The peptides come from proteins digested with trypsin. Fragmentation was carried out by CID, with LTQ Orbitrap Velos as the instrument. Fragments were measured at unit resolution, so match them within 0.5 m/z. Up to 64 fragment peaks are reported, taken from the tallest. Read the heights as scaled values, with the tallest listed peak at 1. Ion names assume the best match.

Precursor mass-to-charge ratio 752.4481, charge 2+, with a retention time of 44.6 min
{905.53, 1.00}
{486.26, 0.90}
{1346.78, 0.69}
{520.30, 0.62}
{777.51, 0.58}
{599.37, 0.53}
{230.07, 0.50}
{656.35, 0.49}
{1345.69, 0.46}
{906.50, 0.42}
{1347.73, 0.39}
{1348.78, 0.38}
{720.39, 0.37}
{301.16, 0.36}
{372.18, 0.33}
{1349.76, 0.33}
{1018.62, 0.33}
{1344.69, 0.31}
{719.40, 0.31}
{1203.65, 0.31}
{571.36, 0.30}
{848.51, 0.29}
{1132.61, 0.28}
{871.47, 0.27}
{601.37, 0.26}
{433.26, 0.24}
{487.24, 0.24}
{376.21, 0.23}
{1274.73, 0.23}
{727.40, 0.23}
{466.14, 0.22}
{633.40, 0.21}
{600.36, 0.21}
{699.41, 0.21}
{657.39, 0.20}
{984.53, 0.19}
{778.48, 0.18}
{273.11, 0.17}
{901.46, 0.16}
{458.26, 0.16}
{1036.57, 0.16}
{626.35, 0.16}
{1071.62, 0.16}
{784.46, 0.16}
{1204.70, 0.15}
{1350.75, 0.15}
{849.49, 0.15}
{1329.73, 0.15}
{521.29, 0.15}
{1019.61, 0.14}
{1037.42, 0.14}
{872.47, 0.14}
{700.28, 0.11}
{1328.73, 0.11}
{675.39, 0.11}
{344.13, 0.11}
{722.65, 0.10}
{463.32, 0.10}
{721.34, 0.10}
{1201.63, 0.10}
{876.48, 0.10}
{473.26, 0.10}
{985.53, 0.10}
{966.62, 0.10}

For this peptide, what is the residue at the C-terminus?
K = lysine.

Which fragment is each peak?
- 376.21: y1
- 433.26: y2
- 520.30: y3
- 633.40: y4
- 720.39: y5
- 777.51: y6
- 848.51: y7
- 905.53: y8
- 1018.62: y9
- 1132.61: y10
- 1203.65: y11
- 301.16: b1
- 372.18: b2
- 486.26: b3
- 599.37: b4
- 656.35: b5
- 727.40: b6
- 784.46: b7
- 871.47: b8
- 984.53: b9
- 1071.62: b10
- 966.62: b9-H2O
- 273.11: a1
- 344.13: a2
- 458.26: a3
- 571.36: a4
- 699.41: a6
- 487.24: b3 13C
- 521.29: y3 13C
- 600.36: b4 13C
- 657.39: b5 13C
- 721.34: y5 13C
- 778.48: y6 13C
- 849.49: y7 13C
- 872.47: b8 13C
- 906.50: y8 13C
- 985.53: b9 13C
- 1019.61: y9 13C
- 1204.70: y11 13C

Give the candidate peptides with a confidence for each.
[TMT6plex]-AANLGAGSISGK[TMT6plex] - very strong

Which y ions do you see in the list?
y1, y2, y3, y4, y5, y6, y7, y8, y9, y10 and y11.